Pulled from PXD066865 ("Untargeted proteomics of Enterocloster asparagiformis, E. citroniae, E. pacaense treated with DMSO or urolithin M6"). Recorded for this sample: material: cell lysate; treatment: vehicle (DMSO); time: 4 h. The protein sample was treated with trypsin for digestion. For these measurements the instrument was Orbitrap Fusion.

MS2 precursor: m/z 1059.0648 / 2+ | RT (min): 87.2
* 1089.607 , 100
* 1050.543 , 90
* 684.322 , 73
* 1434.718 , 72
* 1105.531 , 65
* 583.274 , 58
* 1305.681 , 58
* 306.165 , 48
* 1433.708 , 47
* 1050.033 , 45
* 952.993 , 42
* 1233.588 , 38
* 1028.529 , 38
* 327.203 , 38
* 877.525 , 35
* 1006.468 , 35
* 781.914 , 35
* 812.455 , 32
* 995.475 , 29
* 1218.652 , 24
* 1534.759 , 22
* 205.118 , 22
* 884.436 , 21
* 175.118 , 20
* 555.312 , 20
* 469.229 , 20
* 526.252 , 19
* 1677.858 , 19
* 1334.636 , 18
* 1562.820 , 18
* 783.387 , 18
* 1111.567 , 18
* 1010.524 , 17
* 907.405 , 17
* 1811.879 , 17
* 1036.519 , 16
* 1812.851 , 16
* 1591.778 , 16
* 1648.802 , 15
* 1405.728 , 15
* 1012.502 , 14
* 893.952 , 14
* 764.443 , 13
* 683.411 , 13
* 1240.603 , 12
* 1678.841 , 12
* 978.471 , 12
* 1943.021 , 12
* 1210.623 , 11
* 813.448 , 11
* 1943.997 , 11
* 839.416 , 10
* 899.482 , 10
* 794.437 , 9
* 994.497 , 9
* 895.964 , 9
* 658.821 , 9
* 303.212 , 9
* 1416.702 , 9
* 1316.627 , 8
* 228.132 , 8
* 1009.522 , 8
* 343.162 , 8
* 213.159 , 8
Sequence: VINLDKESEPDIYNAIKR [99%]
Modifications: none
Elemental formula: C93H153N25O31
Calculated mass: 2116.1164 Da
Precursor error: -0.7 ppm
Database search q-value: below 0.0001
Protein match: Phosphoenolpyruvate carboxykinase (ATP) (pckA, C0D045)
Protein positions: 283-300
Neutral mass: 2116.115 Da
Order not fixed by the main ion series: P10-D11, Y13-I16
Annotated peaks:
* 1089.607 , 100 y9
* 1050.543 , 90 precursor-NH3 2+
* 684.322 , 73 ?
* 1434.718 , 72 y12
* 1105.531 , 65 ?
* 583.274 , 58 ?
* 1305.681 , 58 y11
* 306.165 , 48 ?
* 1433.708 , 47 ?
* 1050.033 , 45 ?
* 952.993 , 42 y16 2+
* 1233.588 , 38 ?
* 1028.529 , 38 b9
* 327.203 , 38 b3
* 877.525 , 35 y7
* 1006.468 , 35 ?
* 781.914 , 35 y13 2+
* 812.455 , 32 b7
* 995.475 , 29 ?
* 1218.652 , 24 y10
* 1534.759 , 22 ?
* 205.118 , 22 ?
* 884.436 , 21 ?
* 175.118 , 20 y1
* 555.312 , 20 b5
* 469.229 , 20 ?
* 526.252 , 19 ?
* 1677.858 , 19 y14
* 1334.636 , 18 ?
* 1562.820 , 18 y13
* 783.387 , 18 ?
* 1111.567 , 18 ?
* 1010.524 , 17 b9-H2O
* 907.405 , 17 ?
* 1811.879 , 17 ?
* 1036.519 , 16 ?
* 1812.851 , 16 ?
* 1591.778 , 16 ?
* 1648.802 , 15 ?
* 1405.728 , 15 ?
* 1012.502 , 14 ?
* 893.952 , 14 ?
* 764.443 , 13 y6
* 683.411 , 13 b6
* 1240.603 , 12 b11
* 1678.841 , 12 ?
* 978.471 , 12 ?
* 1943.021 , 12 b17
* 1210.623 , 11 ?
* 813.448 , 11 ?
* 1943.997 , 11 ?
* 839.416 , 10 y14 2+
* 899.482 , 10 b8
* 794.437 , 9 b7-H2O
* 994.497 , 9 ?
* 895.964 , 9 y15 2+
* 658.821 , 9 ?
* 303.212 , 9 y2
* 1416.702 , 9 y12-H2O
* 1316.627 , 8 ?
* 228.132 , 8 int IN
* 1009.522 , 8 y17 2+
* 343.162 , 8 int NLD
* 213.159 , 8 b2